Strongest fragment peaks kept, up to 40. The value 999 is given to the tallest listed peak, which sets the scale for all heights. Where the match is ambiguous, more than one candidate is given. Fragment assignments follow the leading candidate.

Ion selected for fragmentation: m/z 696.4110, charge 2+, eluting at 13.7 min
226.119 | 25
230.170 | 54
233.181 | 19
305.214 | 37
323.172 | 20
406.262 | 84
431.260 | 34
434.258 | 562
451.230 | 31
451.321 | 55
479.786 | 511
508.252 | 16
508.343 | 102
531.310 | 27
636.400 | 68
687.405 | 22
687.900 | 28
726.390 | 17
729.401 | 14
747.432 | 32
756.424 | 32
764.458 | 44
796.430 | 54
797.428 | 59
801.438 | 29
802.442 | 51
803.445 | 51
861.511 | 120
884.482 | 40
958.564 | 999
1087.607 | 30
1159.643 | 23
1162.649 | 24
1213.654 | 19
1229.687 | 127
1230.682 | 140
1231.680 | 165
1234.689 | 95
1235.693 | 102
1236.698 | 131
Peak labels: 451.321 -> y1 +K[TMTpro]; 508.343 -> y2 +G; 636.400 -> y3 +Q; 764.458 -> y4 +Q; 861.511 -> y5 +P; 431.260 -> y5++; 958.564 -> y6 +P; 479.786 -> y6++; 434.258 -> b1 +[TMTpro]-E; 531.310 -> b2 +P; 756.424 -> b4 +PQ; 884.482 -> b5 +Q; 747.432 -> y4-NH3; 406.262 -> a1; 687.405 -> prec-H2O++; 687.900 -> prec-NH3++; 226.119 -> internal PQ; 323.172 -> internal PPQ; 451.230 -> internal PPQQ; 508.252 -> internal PPQQG; 305.214 -> cleaved tag
Possible identities:
1) [TMTpro]-EPPQQGK[TMTpro], probability 99%
Modified residues: a TMTpro tag on the N-terminus and a TMTpro tag on K7
Elemental formula: C49[13C]14H104N12[15N]4O18
Theoretical neutral mass: 1390.8066 Da
Error: +0.6 ppm
Cleavages seen: 6 of 6
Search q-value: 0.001
Source protein: ATP-binding cassette sub-family F member 1 (Abcf1, Q6P542)
Residues: 208-214

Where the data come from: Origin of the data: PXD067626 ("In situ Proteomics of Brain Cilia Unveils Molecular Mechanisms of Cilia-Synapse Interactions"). Sample: Mus musculus. Sample details: extract: streptavidin-enriched biotinylated proteins; fraction: fraction 4. Enzyme used for proteolysis: trypsin. These are HCD spectra.